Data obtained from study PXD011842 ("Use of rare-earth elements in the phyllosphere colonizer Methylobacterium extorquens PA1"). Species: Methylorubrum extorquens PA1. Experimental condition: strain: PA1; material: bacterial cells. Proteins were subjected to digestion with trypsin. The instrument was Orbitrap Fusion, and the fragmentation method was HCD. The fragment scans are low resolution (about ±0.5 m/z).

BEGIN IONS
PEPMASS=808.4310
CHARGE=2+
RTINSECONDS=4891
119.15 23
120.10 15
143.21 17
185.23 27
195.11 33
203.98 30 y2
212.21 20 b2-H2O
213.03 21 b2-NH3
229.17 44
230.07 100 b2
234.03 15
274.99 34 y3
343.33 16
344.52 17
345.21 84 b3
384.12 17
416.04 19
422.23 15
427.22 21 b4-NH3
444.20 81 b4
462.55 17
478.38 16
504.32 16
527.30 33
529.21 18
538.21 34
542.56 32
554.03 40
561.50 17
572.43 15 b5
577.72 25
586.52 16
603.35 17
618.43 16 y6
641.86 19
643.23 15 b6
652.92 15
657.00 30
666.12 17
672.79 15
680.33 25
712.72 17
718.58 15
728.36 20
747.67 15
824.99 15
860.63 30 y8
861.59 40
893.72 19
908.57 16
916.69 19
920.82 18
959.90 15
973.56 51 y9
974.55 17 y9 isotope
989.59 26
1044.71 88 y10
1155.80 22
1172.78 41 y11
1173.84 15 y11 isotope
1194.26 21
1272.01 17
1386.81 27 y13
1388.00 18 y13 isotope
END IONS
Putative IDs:
1. TQDVQALIETELAGK (secure, 99%)
Elemental formula: C69H118N18O26; Precursor error: +0.6 ppm; Intensity explained: 43%; Bonds covered: 9 of 14; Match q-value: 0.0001; Stretches of unproven order: T1-Q2, I8-E9, T10-L12, G14-K15